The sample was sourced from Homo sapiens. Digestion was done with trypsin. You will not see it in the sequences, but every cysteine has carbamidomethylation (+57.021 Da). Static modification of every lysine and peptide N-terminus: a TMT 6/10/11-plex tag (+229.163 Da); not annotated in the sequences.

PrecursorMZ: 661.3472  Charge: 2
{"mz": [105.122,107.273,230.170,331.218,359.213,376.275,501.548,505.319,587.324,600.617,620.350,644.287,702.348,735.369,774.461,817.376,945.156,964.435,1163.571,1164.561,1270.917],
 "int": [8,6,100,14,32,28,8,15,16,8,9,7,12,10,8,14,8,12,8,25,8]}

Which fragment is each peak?
376.28 -> y1 | 505.32 -> y2 | 620.35 -> y3 | 735.37 -> y4 | 359.21 -> b1 | 587.32 -> b3 | 702.35 -> b4 | 817.38 -> b5 | 331.22 -> a1 | 230.17 -> cleaved tag

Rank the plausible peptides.
ELDDDEK
Confidence: high, 99%